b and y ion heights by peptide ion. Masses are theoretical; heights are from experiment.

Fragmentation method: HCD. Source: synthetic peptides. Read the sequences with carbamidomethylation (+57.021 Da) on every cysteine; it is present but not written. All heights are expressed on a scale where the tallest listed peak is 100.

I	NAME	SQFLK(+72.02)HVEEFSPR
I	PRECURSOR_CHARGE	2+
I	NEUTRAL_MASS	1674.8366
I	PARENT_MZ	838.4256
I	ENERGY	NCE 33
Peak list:
175.119 / 9 (y1)
216.098 / 58 (b2)
272.172 / 9 (y2)
359.204 / 7 (y3)
363.166 / 54 (b3)
476.250 / 10 (b4)
500.746 / 17 (y8^2+)
506.272 / 17 (y4)
600.804 / 12 (y9^2+)
635.315 / 16 (y5)
657.346 / 6 (y10^2+)
676.366 / 5 (b5)
730.880 / 14 (y11^2+)
764.357 / 38 (y6)
794.910 / 1 (y12^2+)
813.425 / 10 (b6)
863.426 / 48 (y7)
912.494 / 6 (b7)
1000.485 / 100 (y8)
1041.536 / 3 (b8)
1170.579 / 5 (b9)
1200.601 / 46 (y9)
1313.685 / 22 (y10)
1317.647 / 2 (b10)
1460.753 / 21 (y11)
//

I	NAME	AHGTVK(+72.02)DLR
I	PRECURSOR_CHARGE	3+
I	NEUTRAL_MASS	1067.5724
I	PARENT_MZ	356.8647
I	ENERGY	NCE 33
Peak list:
175.119 / 37 (y1)
209.103 / 49 (b2)
266.125 / 17 (b3)
288.203 / 100 (y2)
302.177 / 4 (y4^2+)
367.172 / 19 (b4)
403.230 / 47 (y3)
466.241 / 8 (b5)
603.346 / 19 (y4)
//

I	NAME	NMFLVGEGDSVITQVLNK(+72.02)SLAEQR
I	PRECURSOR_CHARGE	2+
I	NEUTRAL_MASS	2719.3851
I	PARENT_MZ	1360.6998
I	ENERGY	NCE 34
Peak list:
175.119 / 13 (y1)
246.091 / 40 (b2)
303.178 / 26 (y2)
393.159 / 100 (b3)
432.220 / 13 (y3)
503.257 / 20 (y4)
506.243 / 36 (b4)
605.312 / 7 (b5)
616.341 / 10 (y5)
703.373 / 35 (y6)
903.489 / 14 (y7)
1017.532 / 28 (y8)
1130.616 / 32 (y9)
1229.685 / 22 (y10)
1357.743 / 15 (y11)
1458.791 / 47 (y12)
1571.875 / 35 (y13)
1670.944 / 7 (y14)
1757.976 / 11 (y15)
1930.024 / 10 (y17)
//

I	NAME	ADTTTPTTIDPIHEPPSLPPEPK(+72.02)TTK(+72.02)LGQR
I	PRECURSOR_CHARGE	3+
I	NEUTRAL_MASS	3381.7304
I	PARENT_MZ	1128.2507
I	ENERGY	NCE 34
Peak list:
175.119 / 58 (y1)
187.071 / 20 (b2)
586.835 / 29 (y9^2+)
673.399 / 21 (y5)
748.409 / 87 (y12^2+)
1172.663 / 100 (y9)
1301.706 / 30 (y10)
1398.743 / 44 (y24^2+)
1398.759 / 44 (y11)
1495.812 / 86 (y12)
1497.793 / 31 (y26^2+)
1890.033 / 44 (y16)
//

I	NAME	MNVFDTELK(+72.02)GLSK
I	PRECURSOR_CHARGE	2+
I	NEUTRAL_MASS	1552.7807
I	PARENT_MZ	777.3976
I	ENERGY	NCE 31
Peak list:
147.113 / 10 (y1)
234.145 / 11 (y2)
246.091 / 100 (b2)
345.159 / 26 (b3)
347.229 / 7 (y3)
359.229 / 1 (y6^2+)
404.250 / 25 (y4)
474.274 / 3 (y8^2+)
604.366 / 15 (y5)
605.322 / 2 (y10^2+)
607.254 / 2 (b5)
711.877 / 1 (y12^2+)
717.451 / 9 (y6)
837.345 / 1 (b7)
846.493 / 3 (y7)
947.541 / 20 (y8)
950.429 / 1 (b8)
1062.568 / 25 (y9)
1207.566 / 2 (b10)
1209.636 / 37 (y10)
1308.705 / 7 (y11)
1407.682 / 2 (b12)
1422.747 / 3 (y12)
//

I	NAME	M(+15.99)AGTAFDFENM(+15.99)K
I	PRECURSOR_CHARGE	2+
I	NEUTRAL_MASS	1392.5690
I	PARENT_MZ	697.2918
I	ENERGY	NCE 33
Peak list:
147.113 / 31 (y1)
219.080 / 100 (b2)
276.101 / 25 (b3)
294.148 / 23 (y2)
377.149 / 16 (b4)
408.191 / 38 (y3)
448.186 / 8 (b5)
537.234 / 23 (y4)
684.302 / 40 (y5)
799.329 / 35 (y6)
946.398 / 56 (y7)
1017.435 / 35 (y8)
1118.482 / 16 (y9)
1175.504 / 41 (y10)
1246.541 / 6 (y11)
//

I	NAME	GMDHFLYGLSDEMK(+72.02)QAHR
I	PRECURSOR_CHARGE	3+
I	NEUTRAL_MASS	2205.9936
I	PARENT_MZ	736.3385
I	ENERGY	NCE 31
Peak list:
156.593 / 1 (y2^2+)
175.119 / 100 (y1)
189.069 / 8 (b2)
256.140 / 4 (y4^2+)
304.096 / 2 (b3)
312.178 / 49 (y2)
351.157 / 4 (b6^2+)
356.198 / 11 (y5^2+)
383.215 / 59 (y3)
421.719 / 22 (y6^2+)
432.689 / 2 (b7^2+)
441.155 / 34 (b4)
486.240 / 7 (y7^2+)
511.274 / 63 (y4)
543.753 / 7 (y8^2+)
561.258 / 21 (b10^2+)
587.269 / 20 (y9^2+)
588.224 / 38 (b5)
618.771 / 3 (b11^2+)
643.812 / 4 (y10^2+)
672.322 / 22 (y11^2+)
701.308 / 52 (b6)
711.390 / 66 (y5)
753.854 / 17 (y12^2+)
810.396 / 11 (y13^2+)
842.430 / 52 (y6)
864.371 / 25 (b7)
883.930 / 10 (y14^2+)
921.392 / 35 (b8)
952.460 / 12 (y15^2+)
971.473 / 25 (y7)
1016.948 / 1 (b17^2+)
1034.476 / 16 (b9)
1086.500 / 35 (y8)
1121.508 / 10 (b10)
1173.532 / 33 (y9)
1236.535 / 12 (b11)
1286.616 / 1 (y10)
1343.637 / 8 (y11)
1365.578 / 11 (b12)
1496.618 / 10 (b13)
1506.701 / 1 (y12)
1619.785 / 1 (y13)
1696.734 / 1 (b14)
1824.793 / 2 (b15)
//

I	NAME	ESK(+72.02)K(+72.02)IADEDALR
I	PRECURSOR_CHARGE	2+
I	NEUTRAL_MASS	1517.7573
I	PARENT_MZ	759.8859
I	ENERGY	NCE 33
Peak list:
175.119 / 23 (y1)
217.082 / 3 (b2)
288.203 / 100 (y2)
359.240 / 4 (y3)
474.267 / 1 (y4)
603.310 / 2 (y5)
718.337 / 2 (y6)
789.374 / 11 (y7)
902.458 / 8 (y8)
1102.574 / 4 (y9)
//

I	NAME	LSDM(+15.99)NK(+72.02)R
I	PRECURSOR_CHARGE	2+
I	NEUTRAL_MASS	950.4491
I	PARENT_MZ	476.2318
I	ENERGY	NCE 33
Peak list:
175.119 / 100 (y1)
201.123 / 8 (b2)
316.150 / 18 (b3)
375.235 / 27 (y2)
463.186 / 9 (b4)
//

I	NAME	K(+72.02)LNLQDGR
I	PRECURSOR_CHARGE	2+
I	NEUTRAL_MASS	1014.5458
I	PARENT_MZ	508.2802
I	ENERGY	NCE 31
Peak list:
175.119 / 29 (y1)
232.140 / 24 (y2)
238.117 / 1 (y4^2+)
314.207 / 18 (b2)
347.167 / 10 (y3)
351.680 / 2 (y6^2+)
421.224 / 1 (b7^2+)
428.250 / 13 (b3)
475.226 / 18 (y4)
541.334 / 6 (b4)
588.310 / 21 (y5)
669.393 / 1 (b5)
702.353 / 100 (y6)
815.437 / 26 (y7)
841.441 / 1 (b7)
//

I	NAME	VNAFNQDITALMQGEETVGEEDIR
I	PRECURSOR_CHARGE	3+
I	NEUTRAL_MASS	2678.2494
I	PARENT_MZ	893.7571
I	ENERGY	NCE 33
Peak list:
175.119 / 36 (y1)
214.119 / 18 (b2)
285.156 / 19 (b3)
288.203 / 87 (y2)
403.230 / 9 (y3)
432.224 / 4 (b4)
532.273 / 13 (y4)
546.267 / 4 (b5)
661.315 / 13 (y5)
674.326 / 6 (b6)
718.337 / 100 (y6)
789.353 / 12 (b7)
817.405 / 36 (y7)
902.437 / 8 (b8)
918.453 / 45 (y8)
1003.473 / 4 (y18^2+)
1003.484 / 4 (b9)
1047.495 / 28 (y9)
1074.521 / 12 (b10)
1176.538 / 16 (y10)
1187.605 / 8 (b11)
1233.559 / 67 (y11)
1233.576 / 67 (y22^2+)
1361.618 / 17 (y12)
1492.658 / 10 (y13)
//

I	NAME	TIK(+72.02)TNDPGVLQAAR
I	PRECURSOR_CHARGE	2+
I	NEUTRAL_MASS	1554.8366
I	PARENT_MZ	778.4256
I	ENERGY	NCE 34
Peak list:
175.119 / 51 (y1)
317.193 / 8 (y3)
415.255 / 10 (b3)
445.252 / 13 (y4)
630.346 / 20 (b5)
714.426 / 17 (y7)
811.478 / 100 (y8)
926.505 / 10 (y9)
1040.548 / 15 (y10)
1141.596 / 34 (y11)
1341.712 / 15 (y12)
//

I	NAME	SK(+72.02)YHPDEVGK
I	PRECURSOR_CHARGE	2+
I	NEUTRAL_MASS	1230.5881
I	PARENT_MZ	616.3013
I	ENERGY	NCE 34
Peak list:
147.113 / 27 (y1)
204.134 / 42 (y2)
274.140 / 2 (y5^2+)
288.155 / 59 (b2)
303.203 / 17 (y3)
391.196 / 7 (y7^2+)
400.682 / 1 (b6^2+)
432.245 / 11 (y4)
451.219 / 24 (b3)
465.204 / 5 (b7^2+)
472.727 / 4 (y8^2+)
547.272 / 8 (y5)
572.785 / 5 (y9^2+)
588.278 / 32 (b4)
644.325 / 100 (y6)
685.330 / 1 (b5)
781.384 / 23 (y7)
800.357 / 12 (b6)
929.400 / 32 (b7)
944.447 / 33 (y8)
1028.468 / 16 (b8)
1085.490 / 9 (b9)
//

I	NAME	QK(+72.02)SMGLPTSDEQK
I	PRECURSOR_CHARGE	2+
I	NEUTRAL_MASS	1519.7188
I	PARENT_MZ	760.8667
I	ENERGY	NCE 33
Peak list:
147.113 / 19 (y1)
275.171 / 9 (y2)
329.182 / 16 (b2)
404.214 / 6 (y3)
416.214 / 7 (b3)
519.241 / 6 (y4)
604.276 / 2 (b5)
606.273 / 13 (y5)
707.321 / 3 (y6)
717.360 / 3 (b6)
804.373 / 100 (y7)
917.457 / 10 (y8)
974.479 / 24 (y9)
1105.519 / 11 (y10)
1192.551 / 33 (y11)
//